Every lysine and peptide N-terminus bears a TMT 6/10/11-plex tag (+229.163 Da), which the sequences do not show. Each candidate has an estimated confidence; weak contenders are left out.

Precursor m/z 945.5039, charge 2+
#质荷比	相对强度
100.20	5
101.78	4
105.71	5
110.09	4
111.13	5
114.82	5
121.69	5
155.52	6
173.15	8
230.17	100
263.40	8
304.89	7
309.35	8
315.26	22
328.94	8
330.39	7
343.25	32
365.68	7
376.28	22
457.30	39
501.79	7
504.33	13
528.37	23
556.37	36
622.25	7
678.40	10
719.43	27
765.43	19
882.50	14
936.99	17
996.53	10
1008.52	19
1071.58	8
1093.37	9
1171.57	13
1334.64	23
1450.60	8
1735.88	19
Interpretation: INVYYNESSSQK
P(correct): 0.99
Alternative assignments: none in contention
PTMs: only the fixed ones | Elemental formula: C78[13C]8H134N18[15N]2O27 | Mass error: -0.2 ppm | Cleavages seen: 10 of 11 | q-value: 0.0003 | Measured neutral mass: 1888.993 Da | Order taken from the database: none
Assignments: y1 (376.28); y2 (504.33); y4 (678.40); y5 (765.43); y7 (1008.52); y8 (1171.57); y9 (1334.64); b1 (343.25); b2 (457.30); b3 (556.37); b4 (719.43); b5 (882.50); b6 (996.53); a1 (315.26); a3 (528.37); p-NH3++ (936.99); cleaved tag (230.17)

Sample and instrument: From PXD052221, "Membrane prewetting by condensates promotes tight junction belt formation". The sample was sourced from Canis lupus familiaris. Experimental condition: strain: MDCK-II. Proteins were subjected to digestion with trypsin. Spectra from Orbitrap Fusion Lumos.